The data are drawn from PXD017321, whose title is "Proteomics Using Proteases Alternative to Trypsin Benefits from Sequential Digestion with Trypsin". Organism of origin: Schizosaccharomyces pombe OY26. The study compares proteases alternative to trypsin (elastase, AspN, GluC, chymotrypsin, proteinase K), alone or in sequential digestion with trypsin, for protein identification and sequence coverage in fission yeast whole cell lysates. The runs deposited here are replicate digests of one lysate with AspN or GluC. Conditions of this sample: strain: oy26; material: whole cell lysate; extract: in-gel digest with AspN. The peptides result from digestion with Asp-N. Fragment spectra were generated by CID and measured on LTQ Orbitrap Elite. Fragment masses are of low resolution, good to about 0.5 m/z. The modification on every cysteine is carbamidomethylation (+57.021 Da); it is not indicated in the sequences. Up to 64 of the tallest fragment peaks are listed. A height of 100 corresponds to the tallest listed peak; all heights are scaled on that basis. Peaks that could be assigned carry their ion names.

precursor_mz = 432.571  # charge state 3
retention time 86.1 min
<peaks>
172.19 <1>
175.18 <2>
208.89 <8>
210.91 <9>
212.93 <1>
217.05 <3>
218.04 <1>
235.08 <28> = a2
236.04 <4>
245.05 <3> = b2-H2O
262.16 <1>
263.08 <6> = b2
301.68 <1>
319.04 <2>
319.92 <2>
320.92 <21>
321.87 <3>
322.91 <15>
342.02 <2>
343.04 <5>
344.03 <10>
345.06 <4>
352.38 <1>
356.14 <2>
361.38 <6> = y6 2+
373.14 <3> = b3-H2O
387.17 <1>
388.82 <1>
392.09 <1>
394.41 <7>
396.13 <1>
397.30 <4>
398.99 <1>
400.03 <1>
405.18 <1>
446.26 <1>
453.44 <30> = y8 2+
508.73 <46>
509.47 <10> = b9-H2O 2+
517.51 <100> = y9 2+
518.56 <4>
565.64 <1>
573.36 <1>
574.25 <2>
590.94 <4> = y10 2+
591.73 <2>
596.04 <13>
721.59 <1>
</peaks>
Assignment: DFQALFKKGEL, 99%
Modified residues: none | Chemical formula: C61H94N14O17 | Theoretical neutral mass: 1294.6921 Da | Backbone bonds with an ion: 4 of 10 | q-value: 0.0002 | Protein: Glutaredoxin-1 (grx1, O36032) | Species: Schizosaccharomyces pombe | Residues whose order the peaks leave open: A4-L5, F6-L11